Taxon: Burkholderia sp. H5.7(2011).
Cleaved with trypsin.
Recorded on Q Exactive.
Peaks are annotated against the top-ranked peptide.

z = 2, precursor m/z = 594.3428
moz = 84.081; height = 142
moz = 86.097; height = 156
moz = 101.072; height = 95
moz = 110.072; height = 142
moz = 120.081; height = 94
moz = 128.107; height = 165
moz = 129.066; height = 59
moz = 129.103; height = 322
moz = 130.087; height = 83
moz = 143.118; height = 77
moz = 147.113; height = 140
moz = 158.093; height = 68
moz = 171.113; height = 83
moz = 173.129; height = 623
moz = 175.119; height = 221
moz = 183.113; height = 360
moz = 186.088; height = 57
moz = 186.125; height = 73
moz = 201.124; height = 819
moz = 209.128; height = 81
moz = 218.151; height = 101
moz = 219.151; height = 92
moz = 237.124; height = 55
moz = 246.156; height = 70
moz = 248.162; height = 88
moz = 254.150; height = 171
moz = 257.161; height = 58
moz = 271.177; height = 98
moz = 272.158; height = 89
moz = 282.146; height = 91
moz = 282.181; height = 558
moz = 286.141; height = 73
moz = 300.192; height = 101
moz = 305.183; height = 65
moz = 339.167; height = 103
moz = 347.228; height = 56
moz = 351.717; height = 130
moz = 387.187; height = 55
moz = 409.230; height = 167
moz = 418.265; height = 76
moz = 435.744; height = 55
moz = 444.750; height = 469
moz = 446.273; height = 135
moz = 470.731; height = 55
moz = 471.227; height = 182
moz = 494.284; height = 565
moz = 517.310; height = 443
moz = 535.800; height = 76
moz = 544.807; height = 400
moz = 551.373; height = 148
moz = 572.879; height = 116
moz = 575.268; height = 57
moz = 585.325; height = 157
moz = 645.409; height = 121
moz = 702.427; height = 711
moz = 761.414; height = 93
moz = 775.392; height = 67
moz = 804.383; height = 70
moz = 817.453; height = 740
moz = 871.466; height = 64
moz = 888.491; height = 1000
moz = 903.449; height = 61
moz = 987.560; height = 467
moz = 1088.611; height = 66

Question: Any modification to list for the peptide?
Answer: No, nothing to report.

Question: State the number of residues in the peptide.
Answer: The peptide is 12 residues long.

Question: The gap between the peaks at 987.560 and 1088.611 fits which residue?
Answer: Measured gap 101.051 versus residue mass 101.048: a match to threonine (T).

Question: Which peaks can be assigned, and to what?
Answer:
888.491,y9+
201.124,b2+
817.453,y8+
702.427,y7+
173.129,a2+
494.284,y10++
282.181,b3-H2O+
444.750,y9++
987.560,y10+
517.310,y5+
544.807,y11++
183.113,b2-H2O+
175.119,y1+
254.150,internal-TVA-H2O
409.230,y8++
84.081,imm. K-NH3
446.273,y4+
351.717,y7++
645.409,y6+
300.192,b3+
272.158,internal-TVA
171.113,internal-VA
143.118,internal-VA-CO
535.800,y11-H2O++
186.125,internal-GK
286.141,internal-VAD
246.156,y2+
158.093,y1-NH3+
1088.611,y11+
871.466,y9-NH3+
257.161,internal-GKA
435.744,y9-H2O++
387.187,internal-TVAD

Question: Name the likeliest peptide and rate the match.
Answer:
#1 VTVADGKATVAR (prob. 99%)

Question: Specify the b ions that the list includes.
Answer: b2 and b3.

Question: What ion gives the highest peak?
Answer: The peak at m/z 888.491 is the ion y9+, which here means the last 9 residues (ADGKATVAR), charge 1+.

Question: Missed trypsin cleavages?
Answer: Yes, 1; the enzyme did not cut after K7.